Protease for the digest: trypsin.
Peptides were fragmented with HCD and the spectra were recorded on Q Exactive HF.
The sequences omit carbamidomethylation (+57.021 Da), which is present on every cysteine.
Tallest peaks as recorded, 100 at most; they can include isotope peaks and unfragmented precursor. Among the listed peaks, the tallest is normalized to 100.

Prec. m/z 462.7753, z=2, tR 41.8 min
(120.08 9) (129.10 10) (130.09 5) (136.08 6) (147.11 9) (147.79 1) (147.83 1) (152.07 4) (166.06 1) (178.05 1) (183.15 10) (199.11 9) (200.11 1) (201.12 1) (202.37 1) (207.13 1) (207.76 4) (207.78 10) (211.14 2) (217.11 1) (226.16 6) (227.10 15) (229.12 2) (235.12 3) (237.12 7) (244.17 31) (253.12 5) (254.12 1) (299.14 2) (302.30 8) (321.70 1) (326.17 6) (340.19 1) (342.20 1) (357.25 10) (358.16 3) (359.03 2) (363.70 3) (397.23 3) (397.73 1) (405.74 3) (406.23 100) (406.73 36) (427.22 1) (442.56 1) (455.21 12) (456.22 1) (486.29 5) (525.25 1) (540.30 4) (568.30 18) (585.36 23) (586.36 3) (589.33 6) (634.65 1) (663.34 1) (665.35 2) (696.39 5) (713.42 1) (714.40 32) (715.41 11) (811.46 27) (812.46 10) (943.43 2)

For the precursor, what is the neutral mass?
Mass (neutral) 923.536 Da, computed as (m/z − 1.00728) × 2.

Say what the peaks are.
147.11 → y1
244.17 → y2
357.25 → y3
486.29 → y4
585.36 → y5
714.40 → y6
811.46 → y7
406.23 → y7(2+)
211.14 → b2
340.19 → b3
568.30 → b5
129.10 → y1-18
130.09 → y1-17
226.16 → y2-18
696.39 → y6-18
397.23 → y7-18(2+)
183.15 → a2
540.30 → a5
199.11 → internal-PE-28
201.12 → internal-EV-28
227.10 → internal-PE
229.12 → internal-EV
326.17 → internal-PEV
342.20 → internal-VEL
358.16 → internal-EVE
455.21 → internal-PEVE
665.35 → internal-PEVELP
200.11 → internal-PE-28+i
397.73 → y7-18(2+)+i
406.73 → y7(2+)+i
456.22 → internal-PEVE+i
586.36 → y5+i
715.41 → y6+i
812.46 → y7+i

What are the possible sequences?
1. LPEVELPK: 0.99

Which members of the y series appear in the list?
y1, y2, y3, y4, y5, y6 and y7.

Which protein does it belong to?
Periaxin (PRX, Q9BXM0), residues 465 to 472.

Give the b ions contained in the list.
b2, b3 and b5.